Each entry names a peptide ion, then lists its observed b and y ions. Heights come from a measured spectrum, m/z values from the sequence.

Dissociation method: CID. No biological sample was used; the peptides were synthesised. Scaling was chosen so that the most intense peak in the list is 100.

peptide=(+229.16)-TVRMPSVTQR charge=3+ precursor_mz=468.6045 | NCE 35
175.119=30 = y1
252.150=7 = y4(2+)
293.697=100 = b3(2+)
303.178=5 = y2
331.218=13 = b1
344.193=24 = y6(2+)
359.218=21 = b4(2+)
404.225=25 = y3
407.744=3 = b5(2+)
409.713=7 = y7(2+)
430.286=30 = b2
451.260=41 = b6(2+)
487.764=5 = y8(2+)
500.794=20 = b7(2+)
503.294=20 = y4
537.298=13 = y9(2+)
551.318=39 = b8(2+)
586.387=5 = b3
590.326=24 = y5
615.347=91 = b9(2+)
687.378=74 = y6
717.428=3 = b4
818.419=20 = y7
901.513=1 = b6
1073.588=1 = y9
1101.629=3 = b8

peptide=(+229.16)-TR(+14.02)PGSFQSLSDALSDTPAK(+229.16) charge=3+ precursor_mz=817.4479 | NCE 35
272.686=4 = y3(2+)
371.724=2 = b5(2+)
376.276=16 = y1
445.258=1 = b6(2+)
447.313=6 = y2
480.782=1 = y7(2+)
501.335=4 = b2
509.288=2 = b7(2+)
516.300=1 = y8(2+)
544.366=74 = y3
552.804=7 = b8(2+)
609.346=3 = b9(2+)
617.330=1 = y10(2+)
645.413=49 = y4
652.862=11 = b10(2+)
673.872=4 = y11(2+)
710.375=89 = b11(2+)
717.388=1 = y12(2+)
742.441=5 = b5
745.894=92 = b12(2+)
760.440=23 = y5
781.417=7 = y13(2+)
802.436=88 = b13(2+)
845.952=35 = b14(2+)
847.472=53 = y6
854.951=2 = y14(2+)
889.509=2 = b6
898.467=1 = y15(2+)
903.465=100 = b15(2+)
926.978=2 = y16(2+)
953.989=85 = b16(2+)
960.556=12 = y7
975.505=2 = y17(2+)
1002.515=2 = b17(2+)
1017.568=3 = b7
1031.593=14 = y8
1038.034=2 = b18(2+)
1104.600=1 = b8
1146.620=7 = y9
1217.684=3 = b9
1233.652=4 = y10
1304.716=2 = b10
1419.743=1 = b11
1490.780=2 = b12

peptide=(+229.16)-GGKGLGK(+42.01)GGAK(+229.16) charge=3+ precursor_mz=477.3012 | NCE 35
321.710=5 = b5(2+)
350.221=5 = b6(2+)
366.234=17 = y5(2+)
376.276=26 = y1
394.745=11 = y6(2+)
435.274=45 = b7(2+)
447.313=15 = y2
451.287=4 = y7(2+)
463.785=21 = b8(2+)
472.308=6 = b3
492.295=4 = b9(2+)
504.334=34 = y3
527.814=6 = b10(2+)
529.330=7 = b4
543.845=2 = y9(2+)
561.356=100 = y4
642.414=19 = b5
699.435=9 = b6
731.461=3 = y5
788.483=8 = y6

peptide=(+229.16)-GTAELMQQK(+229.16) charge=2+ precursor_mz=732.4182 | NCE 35
287.192=10 = b1
376.276=50 = y1
388.239=21 = b2
459.276=24 = b3
504.334=42 = y2
588.319=100 = b4
589.326=17 = y8(2+)
632.393=49 = y3
701.403=89 = b5
763.433=65 = y4
832.444=50 = b6
876.517=70 = y5
960.502=42 = b7
1005.560=29 = y6
1076.597=26 = y7
1088.561=37 = b8
1177.645=13 = y8

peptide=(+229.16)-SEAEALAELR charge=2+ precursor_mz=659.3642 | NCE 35
288.203=65 = y2
301.187=8 = y5(2+)
317.202=9 = b1
401.227=1 = y7(2+)
417.246=3 = y3
436.745=1 = y8(2+)
446.245=25 = b2
488.283=4 = y4
501.267=2 = y9(2+)
517.282=10 = b3
601.367=6 = y5
646.325=34 = b4
672.404=28 = y6
717.362=43 = b5
801.446=11 = y7
830.446=38 = b6
872.484=31 = y8
901.483=40 = b7
1001.526=12 = y9
1030.525=100 = b8
1143.609=17 = b9

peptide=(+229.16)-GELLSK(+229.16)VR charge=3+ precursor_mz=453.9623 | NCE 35
175.119=28 = y1
274.187=3 = y2
287.192=3 = b1
316.226=3 = y3(2+)
359.742=8 = y4(2+)
416.234=48 = b2
472.826=57 = y6(2+)
529.318=57 = b3
537.348=6 = y7(2+)
543.850=85 = b6(2+)
593.384=100 = b7(2+)
631.445=2 = y3
642.402=13 = b4
718.477=3 = y4
729.434=2 = b5
831.561=1 = y5

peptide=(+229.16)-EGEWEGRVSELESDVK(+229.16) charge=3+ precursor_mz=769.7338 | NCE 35
359.213=5 = b1
376.276=17 = y1
416.234=3 = b2
475.344=47 = y2
537.264=5 = b7(2+)
545.277=16 = b3
586.799=1 = b8(2+)
590.371=5 = y3
617.840=1 = y9(2+)
630.315=4 = b9(2+)
677.403=20 = y4
694.836=21 = b10(2+)
695.891=3 = y10(2+)
724.401=57 = y11(2+)
731.356=13 = b4
751.378=14 = b11(2+)
788.923=5 = y12(2+)
806.446=11 = y5
815.899=22 = b12(2+)
859.415=7 = b13(2+)
860.399=29 = b5
881.962=21 = y13(2+)
917.420=100 = b6
919.530=12 = y6
946.484=3 = y14(2+)
966.463=12 = b15(2+)
974.994=13 = y15(2+)
1048.572=4 = y7
1135.604=4 = y8
1234.673=4 = y9
1832.850=1 = b14

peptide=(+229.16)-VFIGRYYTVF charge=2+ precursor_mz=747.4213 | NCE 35
265.155=2 = y2
329.239=22 = b1
401.760=13 = b5(2+)
453.229=1 = y7(2+)
476.307=18 = b2
483.292=3 = b6(2+)
564.824=12 = b7(2+)
589.391=15 = b3
615.348=48 = b8(2+)
646.413=5 = b4
664.882=100 = b9(2+)
802.514=4 = b5
848.430=2 = y6
905.452=19 = y7
965.577=2 = b6
1018.536=19 = y8
1128.640=5 = b7
1165.604=56 = y9
1229.688=10 = b8
1328.756=3 = b9

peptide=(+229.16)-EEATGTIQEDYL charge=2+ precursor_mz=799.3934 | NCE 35
295.165=8 = y2
359.213=6 = b1
410.192=4 = y3
488.255=13 = b2
539.235=10 = y4
559.292=44 = b3
660.340=37 = b4
667.293=56 = y5
717.362=8 = b5
780.377=23 = y6
818.409=33 = b6
881.425=4 = y7
931.493=100 = b7
938.447=17 = y8
1039.494=27 = y9
1059.552=33 = b8
1110.531=10 = y10
1188.595=15 = b9
1239.574=4 = y11
1303.621=44 = b10

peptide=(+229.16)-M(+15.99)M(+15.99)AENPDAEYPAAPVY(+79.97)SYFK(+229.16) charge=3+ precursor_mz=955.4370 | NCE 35
343.707=2 = y3(2+)
376.276=19 = y1
377.206=4 = b1
523.344=7 = y2
524.241=3 = b2
558.272=3 = y6(2+)
595.278=2 = b3
606.799=46 = y7(2+)
642.317=17 = y8(2+)
677.836=3 = y9(2+)
686.407=4 = y3
724.321=6 = b4
726.362=100 = y10(2+)
773.440=6 = y4
807.894=15 = y11(2+)
838.364=17 = b5
872.415=9 = y12(2+)
907.934=12 = y13(2+)
935.416=33 = b6
965.447=1 = y14(2+)
1013.974=3 = y15(2+)
1016.469=9 = y5
1050.443=7 = b7
1070.995=4 = y16(2+)
1115.538=2 = y6
1121.480=6 = b8
1135.516=2 = y17(2+)
1171.035=2 = y18(2+)
1212.590=45 = y7
1250.523=17 = b9
1283.627=4 = y8
1354.665=3 = y9
1413.586=33 = b10
1451.717=9 = y10
1581.676=3 = b12
1652.713=8 = b13